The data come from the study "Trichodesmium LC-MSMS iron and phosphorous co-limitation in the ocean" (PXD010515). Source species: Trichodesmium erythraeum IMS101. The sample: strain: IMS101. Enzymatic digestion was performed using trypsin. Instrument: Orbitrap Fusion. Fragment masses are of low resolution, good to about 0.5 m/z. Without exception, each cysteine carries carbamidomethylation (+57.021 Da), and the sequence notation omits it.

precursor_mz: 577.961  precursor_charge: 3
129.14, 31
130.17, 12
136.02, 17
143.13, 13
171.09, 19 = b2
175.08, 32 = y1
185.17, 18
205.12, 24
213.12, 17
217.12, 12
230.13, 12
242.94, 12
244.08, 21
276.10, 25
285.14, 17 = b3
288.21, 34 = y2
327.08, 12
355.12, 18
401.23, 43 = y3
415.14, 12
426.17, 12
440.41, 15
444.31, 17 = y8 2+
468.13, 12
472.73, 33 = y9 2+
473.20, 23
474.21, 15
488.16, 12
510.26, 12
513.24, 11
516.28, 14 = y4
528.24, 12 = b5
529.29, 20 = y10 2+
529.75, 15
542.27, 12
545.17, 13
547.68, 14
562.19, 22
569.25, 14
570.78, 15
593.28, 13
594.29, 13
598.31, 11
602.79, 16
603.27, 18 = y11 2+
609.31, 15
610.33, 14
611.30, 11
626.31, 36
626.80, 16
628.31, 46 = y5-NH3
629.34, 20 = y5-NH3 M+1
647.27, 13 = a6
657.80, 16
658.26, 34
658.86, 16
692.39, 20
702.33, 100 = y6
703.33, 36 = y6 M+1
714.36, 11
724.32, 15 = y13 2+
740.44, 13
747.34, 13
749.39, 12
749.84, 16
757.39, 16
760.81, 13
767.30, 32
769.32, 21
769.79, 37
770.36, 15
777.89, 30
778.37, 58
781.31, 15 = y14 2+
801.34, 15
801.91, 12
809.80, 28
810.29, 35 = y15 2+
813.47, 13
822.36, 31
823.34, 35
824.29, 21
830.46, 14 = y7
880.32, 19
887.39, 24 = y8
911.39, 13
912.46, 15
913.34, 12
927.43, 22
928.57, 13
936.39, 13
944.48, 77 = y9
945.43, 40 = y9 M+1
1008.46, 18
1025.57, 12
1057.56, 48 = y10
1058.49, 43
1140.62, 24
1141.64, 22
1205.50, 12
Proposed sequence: LGNDQM[+15.9949]LGGKGEDILR (99%)
Modifications: oxidation on M6 | Chemical formula: C71H122N22O26S | Theoretical neutral mass: 1730.8621 Da | Intensity explained: 35% | Bonds covered: 13 of 15 | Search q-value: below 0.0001 | Protein: Hemolysin-type calcium-binding region (Tery_3467, Q10YW6) | Protein's organism: Trichodesmium erythraeum | Precursor neutral mass: 1730.861 Da | Order not fixed by the main ion series: D4-Q5, G11-E12